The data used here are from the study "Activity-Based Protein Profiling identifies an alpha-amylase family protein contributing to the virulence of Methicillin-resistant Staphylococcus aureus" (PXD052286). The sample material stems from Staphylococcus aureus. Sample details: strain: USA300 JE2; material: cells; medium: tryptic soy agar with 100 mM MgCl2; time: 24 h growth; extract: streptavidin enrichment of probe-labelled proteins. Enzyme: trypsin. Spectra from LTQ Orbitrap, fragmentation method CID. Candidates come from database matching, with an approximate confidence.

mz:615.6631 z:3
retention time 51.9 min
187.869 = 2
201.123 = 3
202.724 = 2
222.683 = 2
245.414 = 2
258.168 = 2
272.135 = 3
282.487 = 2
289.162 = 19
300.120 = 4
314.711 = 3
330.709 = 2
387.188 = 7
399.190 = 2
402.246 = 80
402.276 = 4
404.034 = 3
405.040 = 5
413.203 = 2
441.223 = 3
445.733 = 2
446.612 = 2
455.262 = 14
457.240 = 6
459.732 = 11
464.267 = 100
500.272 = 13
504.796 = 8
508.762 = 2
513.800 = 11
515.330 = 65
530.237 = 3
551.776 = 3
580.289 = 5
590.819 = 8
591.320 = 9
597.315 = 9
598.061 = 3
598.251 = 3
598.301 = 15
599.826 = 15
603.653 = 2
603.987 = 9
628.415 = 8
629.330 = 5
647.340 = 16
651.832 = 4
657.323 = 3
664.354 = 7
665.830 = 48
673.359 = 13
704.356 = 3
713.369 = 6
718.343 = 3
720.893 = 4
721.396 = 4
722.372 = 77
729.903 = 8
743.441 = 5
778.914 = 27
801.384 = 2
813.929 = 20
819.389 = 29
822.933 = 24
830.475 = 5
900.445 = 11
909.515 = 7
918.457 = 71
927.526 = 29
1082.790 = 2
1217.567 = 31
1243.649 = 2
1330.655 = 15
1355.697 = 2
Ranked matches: {"SIGELFGDVPSDILLNR": "99%"}
Elemental formula: C82H133N21O27; Monoisotopic mass: 1843.9680 Da; Precursor mass error: -0.3 ppm; Intensity explained: 71%; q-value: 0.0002; Protein match: Probable glycine dehydrogenase (decarboxylating) subunit 1 (gcvPA, P64217); Residues: 24-40; Taxon: Staphylococcus aureus; Order not fixed by the main ion series: S1-I2, G3-E4, N16-R17
Peak identities: 201.123 = b2; 258.168 = y4++; 272.135 = y2-NH3; 289.162 = y2; 300.120 = internal-PSD; 314.711 = y5++; 387.188 = b4; 399.190 = internal-DVPS; 402.246 = y3; 413.203 = internal-PSDI; 455.262 = y8-H2O++; 464.267 = y8++; 500.272 = b5; 504.796 = y9-H2O++; 513.800 = y9++; 515.330 = y4; 590.819 = y11-H2O++; 591.320 = y11-H2O++ isotope; 599.826 = y11++; 628.415 = y5; 629.330 = b6-H2O; 647.340 = b6; 664.354 = y12-H2O++; 673.359 = y12++; 704.356 = b7; 720.893 = y13-H2O++; 721.396 = y13-H2O++ isotope; 729.903 = y13++; 743.441 = y6; 801.384 = b8-H2O; 813.929 = y15-H2O++; 819.389 = b8; 822.933 = y15++; 830.475 = y7; 900.445 = b9-H2O; 909.515 = y8-H2O; 918.457 = b9; 927.526 = y8; 1217.567 = b12; 1330.655 = b13